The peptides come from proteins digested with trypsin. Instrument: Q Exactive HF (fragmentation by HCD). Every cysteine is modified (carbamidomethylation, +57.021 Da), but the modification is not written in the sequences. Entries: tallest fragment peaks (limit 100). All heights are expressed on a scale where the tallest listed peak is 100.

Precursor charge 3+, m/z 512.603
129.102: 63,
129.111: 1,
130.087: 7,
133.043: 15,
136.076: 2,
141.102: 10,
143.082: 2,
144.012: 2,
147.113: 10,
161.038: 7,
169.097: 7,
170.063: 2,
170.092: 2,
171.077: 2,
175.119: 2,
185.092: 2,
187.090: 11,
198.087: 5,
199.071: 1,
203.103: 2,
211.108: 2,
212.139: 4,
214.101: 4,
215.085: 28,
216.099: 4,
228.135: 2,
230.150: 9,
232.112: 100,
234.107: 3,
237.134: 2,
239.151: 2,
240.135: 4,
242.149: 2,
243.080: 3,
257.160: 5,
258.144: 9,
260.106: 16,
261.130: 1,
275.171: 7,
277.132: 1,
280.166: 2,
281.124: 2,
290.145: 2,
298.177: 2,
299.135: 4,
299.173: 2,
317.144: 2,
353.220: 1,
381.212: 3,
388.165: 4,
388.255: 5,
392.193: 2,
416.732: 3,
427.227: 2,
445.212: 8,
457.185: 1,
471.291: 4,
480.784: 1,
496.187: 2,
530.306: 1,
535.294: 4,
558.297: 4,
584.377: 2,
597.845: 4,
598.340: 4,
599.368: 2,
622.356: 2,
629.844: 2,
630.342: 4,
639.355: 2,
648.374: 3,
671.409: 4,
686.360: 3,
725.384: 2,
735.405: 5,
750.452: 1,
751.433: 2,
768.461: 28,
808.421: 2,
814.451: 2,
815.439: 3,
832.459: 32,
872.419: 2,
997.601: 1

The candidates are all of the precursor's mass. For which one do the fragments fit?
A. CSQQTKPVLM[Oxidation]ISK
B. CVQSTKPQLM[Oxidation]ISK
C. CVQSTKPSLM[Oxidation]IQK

CVQSTKPSLM[Oxidation]IQK, candidate C. Compare the matched b and y ions: 1 for A, 7 for B and 11 for C.

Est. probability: 99%
Fragment assignments: 232.11 [a2+] | 129.10 [y1-H2O+] | 832.46 [y7+] | 768.46 [y7-CH4SO+] | 260.11 [b2+] | 133.04 [a1+] | 147.11 [y1+] | 258.14 [y2-NH3+] | 230.15 [internal TK] | 445.21 [internal PSLM[Oxidation]] | 130.09 [y1-NH3+] | 275.17 [y2+] | 388.26 [y3+] | 198.09 [internal QS-H2O] | 257.16 [y2-H2O+] | 735.41 [y6+] | 388.17 [b3+] | 630.34 [y11-NH3++] | 558.30 [internal PSLM[Oxidation]I] | 671.41 [y6-CH4SO+] | 216.10 [internal QS] | 471.29 [y4-CH4SO+] | 299.14 [internal QST-H2O] | 212.14 [internal TK-H2O] | 535.29 [y4+] | 416.73 [y7++] | 648.37 [y5+] | 815.44 [y7-NH3+] | 228.14 [internal VQ] | 280.17 [internal PSL-H2O] | 242.15 [internal IQ] | 814.45 [y7-H2O+] | 298.18 [internal PSL] | 584.38 [y5-CH4SO+] | 185.09 [internal PS] | 392.19 [b7-H2O++] | 317.14 [internal QST] | 629.84 [y11-H2O++] | 997.60 [y9-CH4SO+] | 457.19 [b4-H2O+] | 480.78 [y8++]